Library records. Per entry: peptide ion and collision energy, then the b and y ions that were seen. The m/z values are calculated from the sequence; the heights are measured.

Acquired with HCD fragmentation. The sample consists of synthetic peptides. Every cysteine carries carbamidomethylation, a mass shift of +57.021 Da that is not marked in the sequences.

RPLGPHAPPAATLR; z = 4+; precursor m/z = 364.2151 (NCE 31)
175.119	27	y_1
195.129	2	y_3²⁺
254.161	4	b_2
261.163	1	b_5²⁺
288.203	18	y_2
329.693	63	b_6²⁺
365.211	100	b_7²⁺
367.245	2	b_3
389.251	38	y_3
413.738	50	b_8²⁺
424.267	10	b_4
460.288	36	y_4
462.264	1	b_9²⁺
497.783	7	b_10²⁺
521.319	5	b_5
531.325	10	y_5
628.378	2	y_6
658.378	7	b_6
729.415	30	b_7

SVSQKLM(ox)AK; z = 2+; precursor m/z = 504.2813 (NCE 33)
147.113	18	y_1
187.108	62	b_2
218.150	13	y_2
274.140	9	b_3
303.686	1	y_5²⁺
365.185	20	y_3
367.715	3	y_6²⁺
411.231	81	y_7²⁺
460.765	12	y_8²⁺
478.269	37	y_4
530.293	2	b_5
606.364	41	y_5
643.377	5	b_6
734.423	14	y_6
790.413	3	b_7
821.455	100	y_7
861.450	4	b_8

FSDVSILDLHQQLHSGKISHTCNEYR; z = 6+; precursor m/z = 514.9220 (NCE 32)
175.119	64	y_1
235.108	34	b_2
338.182	90	y_2
350.135	100	b_3
371.153	27	y_5²⁺
421.677	10	y_6²⁺
449.203	43	b_4
467.225	16	y_3
484.561	19	y_12³⁺
490.206	24	y_7²⁺
530.248	40	y_13³⁺
533.722	11	y_8²⁺
536.235	43	b_5
567.942	11	y_14³⁺
574.293	11	b_15³⁺
581.268	30	y_4
590.264	16	y_9²⁺
649.319	36	b_6
653.315	42	y_16³⁺
654.312	23	y_10²⁺
682.822	25	y_11²⁺
699.001	68	y_17³⁺
726.338	51	y_12²⁺
736.696	26	y_18³⁺
741.298	24	y_5
775.038	38	y_19³⁺
794.868	24	y_13²⁺
812.733	20	y_20³⁺
842.346	46	y_6
1066.437	16	y_8

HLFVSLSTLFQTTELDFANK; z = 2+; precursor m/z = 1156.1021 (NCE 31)
147.113	4	y_1
251.150	100	b_2
261.156	26	y_2
332.193	12	y_3
398.219	34	b_3
479.261	26	y_4
497.287	24	b_4
584.319	12	b_5
594.288	14	y_5
697.403	17	b_6
707.372	12	y_6
836.415	8	y_7
937.463	10	y_8
1038.510	17	y_9
1313.637	10	y_11
1614.801	11	y_14
1814.917	14	y_16

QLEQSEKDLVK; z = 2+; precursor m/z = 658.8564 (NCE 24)
147.113	100	y_1
242.150	53	b_2
246.181	26	y_2
359.265	54	y_3
371.193	34	b_3
473.764	12	y_8²⁺
474.292	20	y_4
479.727	6	b_8²⁺
499.251	11	b_4
536.269	15	b_9²⁺
538.285	44	y_9²⁺
585.804	19	b_10²⁺
594.827	41	y_10²⁺
602.387	22	y_5
715.326	12	b_6
731.430	17	y_6
818.462	62	y_7
843.421	7	b_7
946.520	39	y_8
958.448	31	b_8
1071.532	24	b_9
1075.563	94	y_9
1170.600	42	b_10
1188.647	8	y_10

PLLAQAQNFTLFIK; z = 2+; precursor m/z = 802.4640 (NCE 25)
147.113	18	y_1
211.144	88	b_2
260.197	26	y_2
324.228	76	b_3
395.265	50	b_4
407.265	37	y_3
520.349	14	y_4
523.324	40	b_5
594.361	29	b_6
605.335	6	y_10²⁺
621.397	16	y_5
640.854	6	y_11²⁺
697.396	26	y_12²⁺
722.420	12	b_7
753.938	7	y_13²⁺
768.465	12	y_6
836.462	8	b_8
882.508	29	y_7
983.531	7	b_9
1010.567	50	y_8
1081.604	100	y_9
1084.579	14	b_10
1197.663	21	b_11
1209.663	78	y_10
1280.700	91	y_11
1344.731	16	b_12
1393.784	56	y_12
1457.815	5	b_13
1506.868	5	y_13

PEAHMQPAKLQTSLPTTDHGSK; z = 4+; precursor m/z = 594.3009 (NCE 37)
147.113	16	y_1
218.103	3	b_4²⁺
227.103	15	b_2
234.145	6	y_2
283.623	4	b_5²⁺
291.166	13	y_3
298.140	9	b_3
347.652	38	b_6²⁺
396.179	7	b_7²⁺
411.213	3	b_11³⁺
421.704	33	y_8²⁺
428.225	48	y_4
431.697	9	b_8²⁺
435.199	31	b_4
495.745	3	b_9²⁺
543.252	13	y_5
566.239	28	b_5
616.316	7	b_11²⁺
636.315	5	y_12²⁺
644.300	33	y_6
694.298	54	b_6
710.356	4	b_13²⁺
745.348	42	y_7
791.350	4	b_7
842.400	100	y_8
862.388	22	b_8
955.484	5	y_9
990.483	3	b_9
1042.515	6	b_19²⁺
1042.516	6	y_10
1143.564	5	y_11

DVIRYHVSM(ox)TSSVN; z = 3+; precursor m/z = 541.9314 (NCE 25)
133.061	100	y_1
215.103	12	b_2
232.129	6	y_2
442.243	2	b_7²⁺
485.759	2	b_8²⁺
559.277	10	b_9²⁺
609.800	25	b_10²⁺
647.351	4	b_5
653.316	34	b_11²⁺
696.832	67	b_12²⁺
746.367	23	b_13²⁺
784.410	6	b_6
883.478	9	b_7
970.510	3	b_8

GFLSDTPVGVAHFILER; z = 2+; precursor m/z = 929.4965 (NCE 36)
175.119	24	y_1
205.097	46	b_2
304.162	8	y_2
318.181	16	b_3
405.213	6	b_4
417.246	15	y_3
492.785	1	y_8²⁺
520.240	2	b_5
521.296	9	y_9²⁺
530.330	15	y_4
570.830	6	y_10²⁺
619.356	15	y_11²⁺
621.288	3	b_6
669.880	3	y_12²⁺
677.398	24	y_5
814.457	26	y_6
874.430	1	b_9
885.494	42	y_7
984.562	12	y_8
1041.584	54	y_9
1140.652	17	y_10
1181.595	1	b_12
1237.705	100	y_11
1328.663	1	b_13
1338.753	15	y_12
1453.780	7	y_13
1540.812	13	y_14
1653.896	1	y_15

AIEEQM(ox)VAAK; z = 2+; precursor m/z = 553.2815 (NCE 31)
147.113	30	y_1
185.128	59	b_2
218.150	38	y_2
289.187	40	y_3
314.171	11	b_3
332.178	2	y_6²⁺
388.255	17	y_4
461.221	2	y_8²⁺
517.763	3	y_9²⁺
535.291	19	y_5
663.349	26	y_6
718.308	2	b_6
792.392	36	y_7
921.435	100	y_8

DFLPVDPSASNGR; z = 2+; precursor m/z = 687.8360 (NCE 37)
175.119	4	y_1
232.140	1	y_2
263.103	21	b_2
344.672	3	y_7²⁺
402.186	2	y_8²⁺
433.215	2	y_4
500.246	4	y_10²⁺
504.252	3	y_5
591.284	4	y_6
688.337	100	y_7
803.364	18	y_8
902.433	6	y_9
999.485	24	y_10
1112.569	1	y_11

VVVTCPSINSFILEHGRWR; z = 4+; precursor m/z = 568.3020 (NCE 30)
175.119	5	y_1
199.144	7	b_2
356.194	7	y_5²⁺
420.715	4	y_6²⁺
472.249	3	y_11³⁺
477.257	14	y_7²⁺
533.799	29	y_8²⁺
559.291	28	b_5
571.306	20	y_14³⁺
574.321	4	y_4
607.333	38	y_9²⁺
650.849	50	y_10²⁺
656.344	6	b_6
699.363	23	b_18³⁺
707.871	100	y_11²⁺
743.376	10	b_7
764.413	15	y_12²⁺
807.929	20	y_13²⁺
848.940	4	b_15²⁺
856.455	20	y_14²⁺
856.460	20	b_8

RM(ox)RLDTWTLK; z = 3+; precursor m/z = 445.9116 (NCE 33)
147.113	100	y_1
230.626	3	b_3²⁺
260.197	25	y_2
344.682	41	b_5²⁺
361.245	9	y_3
382.203	2	y_6²⁺
395.205	16	b_6²⁺
460.245	8	b_3
488.245	32	b_7²⁺
538.769	66	b_8²⁺
547.324	4	y_4
595.311	12	b_9²⁺
648.372	10	y_5
763.398	4	y_6